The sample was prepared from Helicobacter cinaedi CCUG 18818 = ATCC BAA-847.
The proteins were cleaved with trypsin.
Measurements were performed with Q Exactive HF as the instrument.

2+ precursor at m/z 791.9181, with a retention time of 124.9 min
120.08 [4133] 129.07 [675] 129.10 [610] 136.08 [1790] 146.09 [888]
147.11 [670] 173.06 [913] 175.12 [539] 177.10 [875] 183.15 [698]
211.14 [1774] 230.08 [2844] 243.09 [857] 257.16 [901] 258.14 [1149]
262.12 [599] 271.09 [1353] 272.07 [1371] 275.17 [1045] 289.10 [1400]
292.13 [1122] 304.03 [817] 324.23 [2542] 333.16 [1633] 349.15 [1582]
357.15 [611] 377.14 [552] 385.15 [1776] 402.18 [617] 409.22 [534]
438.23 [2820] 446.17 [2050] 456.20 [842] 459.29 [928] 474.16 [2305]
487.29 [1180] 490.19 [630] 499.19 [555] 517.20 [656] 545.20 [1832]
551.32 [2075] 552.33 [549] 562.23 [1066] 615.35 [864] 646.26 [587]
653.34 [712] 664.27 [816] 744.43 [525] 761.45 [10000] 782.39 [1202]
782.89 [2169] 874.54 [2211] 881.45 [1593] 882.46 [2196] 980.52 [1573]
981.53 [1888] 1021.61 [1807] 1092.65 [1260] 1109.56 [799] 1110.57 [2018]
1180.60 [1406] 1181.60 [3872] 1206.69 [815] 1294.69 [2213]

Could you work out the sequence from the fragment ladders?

Precursor at m/z 791.9181 and 2+, hence neutral mass 1581.822 Da.

y-ion series, C-terminus onward, starting at 19.018 (water plus a proton):
y1 147.11: +128.09 = K
y2 275.17: +128.06 = Q
y3 438.23: +163.06 = Y
y4 551.32: +113.09 = L/I
y6 761.45: +210.13 = possibly L/I + P (order not shown)
y7 874.54: +113.09 = L/I
y8 1021.61: +147.07 = F
y9 1092.65: +71.04 = A
y10 1206.69: +114.04 = N
Spacing between the final y ion and MH+: 376.14 = a gap, not read here

Here is the b series, read from the N-terminus and starting from a proton (1.007):
b2 173.06: +172.05 = possibly D + G (order not shown)
b3 230.08: +57.02 = G
b4 377.14: +147.06 = F
b6 562.23: +185.09 = possibly A + N, or G + Q (order not shown)

Reading, N- to C-terminus: (172.05 Da)GFNAFL(210.13 Da)LYQK (unresolved stretches are given as masses). Each L may be isoleucine.

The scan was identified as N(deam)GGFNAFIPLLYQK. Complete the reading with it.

N(deam)G weighs 172.048, for the gap of 172.05.
PL weighs 210.137, for the gap of 210.13.
Calculated mass 1581.819 Da; observed 1581.822 Da.

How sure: fairly high
Fragment assignments: Imm-F 120.08; y(1)-18 129.10; Imm-Y 136.08; y(1) 147.11; b(2) 173.06; IP-28 internal 183.15; IP internal 211.14; b(3) 230.08; y(2)-18 257.16; y(2)-17 258.14; FN internal 262.12; y(2) 275.17; YQ internal 292.13; IPL internal 324.23; FNA internal 333.16; a(4) 349.15; b(4) 377.14; y(3) 438.23; b(5)-17 474.16; PLLY internal 487.29; b(6)-17 545.20; y(4) 551.32; b(6) 562.23; PLLYQ internal 615.35; y(6)-17 744.43; y(6) 761.45; y(7) 874.54; y(8) 1021.61; y(9) 1092.65; y(10) 1206.69